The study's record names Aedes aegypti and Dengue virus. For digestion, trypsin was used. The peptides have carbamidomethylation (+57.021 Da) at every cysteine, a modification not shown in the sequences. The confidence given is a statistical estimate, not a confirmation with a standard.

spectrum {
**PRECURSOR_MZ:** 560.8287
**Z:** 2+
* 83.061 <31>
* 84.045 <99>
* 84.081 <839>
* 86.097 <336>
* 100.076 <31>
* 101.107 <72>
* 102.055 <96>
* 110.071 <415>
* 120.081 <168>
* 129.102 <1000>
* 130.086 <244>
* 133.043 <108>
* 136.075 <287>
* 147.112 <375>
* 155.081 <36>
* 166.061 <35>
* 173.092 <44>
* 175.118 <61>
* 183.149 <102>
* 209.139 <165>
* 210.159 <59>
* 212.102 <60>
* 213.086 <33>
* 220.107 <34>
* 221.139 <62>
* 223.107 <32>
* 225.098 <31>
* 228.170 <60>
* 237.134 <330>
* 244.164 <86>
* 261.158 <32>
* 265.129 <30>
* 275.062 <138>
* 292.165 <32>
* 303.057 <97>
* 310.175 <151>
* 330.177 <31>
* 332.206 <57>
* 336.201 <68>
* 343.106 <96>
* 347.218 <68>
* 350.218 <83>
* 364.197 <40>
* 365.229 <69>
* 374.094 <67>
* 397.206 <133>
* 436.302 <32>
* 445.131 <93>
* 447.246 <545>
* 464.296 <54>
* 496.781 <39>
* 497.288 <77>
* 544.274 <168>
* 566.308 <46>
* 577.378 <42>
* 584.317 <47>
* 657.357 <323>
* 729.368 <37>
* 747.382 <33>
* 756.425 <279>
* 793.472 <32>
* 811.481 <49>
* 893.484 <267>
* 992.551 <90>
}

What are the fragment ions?
mz,ion
147.112,y1
310.175,y2
397.206,y3
544.274,y4
657.357,y5
756.425,y6
893.484,y7
447.246,y7²⁺
992.551,y8
496.781,y8²⁺
228.170,b2
365.229,b3
464.296,b4
577.378,b5
811.481,b7
129.102,y1-H2O
130.086,y1-NH3
292.165,y2-H2O
210.159,b2-H2O
347.218,b3-H2O
793.472,b7-H2O
101.107,a1
436.302,a4
209.139,int(VH-CO)
237.134,int(VH)
261.158,int(IF)
336.201,int(VHV)
350.218,int(HVI)
497.288,int(HVIF)
84.081,K-NH3 immonium
86.097,L/I immonium
110.071,H immonium
120.081,F immonium
136.075,Y immonium

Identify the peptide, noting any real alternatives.
KVHVIFSYK
Estimated confidence: very strong, 99%

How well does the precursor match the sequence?
The calculated m/z equals 560.8293; accordingly, the error equals -1.1 ppm.